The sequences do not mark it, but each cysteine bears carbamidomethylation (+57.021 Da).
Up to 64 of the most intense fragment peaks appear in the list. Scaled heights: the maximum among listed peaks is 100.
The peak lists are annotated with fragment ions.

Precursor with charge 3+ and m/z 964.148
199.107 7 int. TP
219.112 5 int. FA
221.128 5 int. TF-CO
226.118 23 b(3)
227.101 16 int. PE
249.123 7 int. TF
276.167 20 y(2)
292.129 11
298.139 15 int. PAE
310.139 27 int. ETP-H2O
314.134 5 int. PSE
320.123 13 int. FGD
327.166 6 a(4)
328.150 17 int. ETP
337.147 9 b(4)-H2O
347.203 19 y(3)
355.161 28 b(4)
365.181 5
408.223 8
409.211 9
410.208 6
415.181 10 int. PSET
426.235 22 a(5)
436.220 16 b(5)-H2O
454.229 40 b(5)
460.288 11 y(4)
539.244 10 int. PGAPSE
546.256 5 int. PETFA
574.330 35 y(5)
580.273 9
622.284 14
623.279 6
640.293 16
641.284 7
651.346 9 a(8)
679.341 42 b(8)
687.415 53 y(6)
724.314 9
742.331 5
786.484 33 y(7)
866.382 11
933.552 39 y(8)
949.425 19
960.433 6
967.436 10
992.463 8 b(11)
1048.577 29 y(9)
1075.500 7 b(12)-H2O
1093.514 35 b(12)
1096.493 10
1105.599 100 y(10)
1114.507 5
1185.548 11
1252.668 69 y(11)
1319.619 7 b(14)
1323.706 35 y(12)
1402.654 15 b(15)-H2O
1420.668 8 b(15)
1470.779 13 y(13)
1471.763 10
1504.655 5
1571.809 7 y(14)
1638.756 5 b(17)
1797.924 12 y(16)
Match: GPAEVPGAPSETPETFAFGDFVLNLATR
Confidence: 0.99
Close rivals: none
Modified residues: none
Chemical formula: C131H196N32O42
Theoretical neutral mass: 2889.4185 Da
Bond coverage: 19 of 27
From protein: Two-component transcriptional regulator, winged helix family (ompR, Q1LM00)
Position in protein: 125-152
Precursor neutral mass: 2889.422 Da
Residues whose order the peaks leave open: G1-A3, P6-A8, P9-E11, P13-E14, T27-R28

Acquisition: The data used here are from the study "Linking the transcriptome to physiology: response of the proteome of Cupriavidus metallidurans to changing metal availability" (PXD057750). The sample derives from Cupriavidus metallidurans CH34. Conditions of this sample: medium: Tris-buffered mineral salt medium with sodium gluconate. Protein digestion was performed with trypsin. Data were collected with HCD fragmentation on Orbitrap Exploris 480.